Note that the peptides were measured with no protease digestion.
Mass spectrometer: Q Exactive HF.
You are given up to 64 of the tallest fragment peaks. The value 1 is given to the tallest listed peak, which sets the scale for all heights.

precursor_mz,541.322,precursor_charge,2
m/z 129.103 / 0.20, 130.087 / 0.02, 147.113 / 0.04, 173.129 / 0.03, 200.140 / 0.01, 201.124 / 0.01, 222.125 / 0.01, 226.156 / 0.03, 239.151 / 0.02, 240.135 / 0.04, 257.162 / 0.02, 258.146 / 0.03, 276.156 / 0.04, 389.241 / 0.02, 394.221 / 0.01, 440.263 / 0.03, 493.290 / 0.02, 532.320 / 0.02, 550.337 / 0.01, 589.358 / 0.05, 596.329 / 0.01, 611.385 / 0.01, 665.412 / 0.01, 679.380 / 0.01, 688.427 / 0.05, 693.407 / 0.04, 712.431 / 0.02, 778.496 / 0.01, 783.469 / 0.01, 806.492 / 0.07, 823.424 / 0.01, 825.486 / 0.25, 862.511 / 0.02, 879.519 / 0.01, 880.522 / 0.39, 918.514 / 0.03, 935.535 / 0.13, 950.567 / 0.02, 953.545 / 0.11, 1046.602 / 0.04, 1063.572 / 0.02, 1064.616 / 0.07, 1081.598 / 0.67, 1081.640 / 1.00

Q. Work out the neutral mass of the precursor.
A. Computed: 1080.629 Da. Method: (m/z − 1.00728) × 2.

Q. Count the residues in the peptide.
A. Number of residues: 9.

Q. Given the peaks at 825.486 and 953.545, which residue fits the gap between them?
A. The spacing of 128.059 matches glutamine (Q), whose residue mass is 128.059.

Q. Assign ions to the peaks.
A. 147.113: y1, 276.156: y2, 389.241: y3, 589.358: y5, 688.427: y6, 825.486: y7, 953.545: y8, 257.162: b2, 394.221: b3, 493.290: b4, 693.407: b6, 806.492: b7, 935.535: b8, 129.103: y1-H2O, 130.087: y1-NH3, 258.146: y2-H2O, 239.151: b2-H2O, 240.135: b2-NH3, 918.514: b8-NH3, 665.412: a6, 778.496: a7, 532.320: precursor-H2O^2, 1081.640: precursor

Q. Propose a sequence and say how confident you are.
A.
#1 KQHVSIIEK	99%

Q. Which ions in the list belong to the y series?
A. y1, y2, y3, y5, y6, y7 and y8.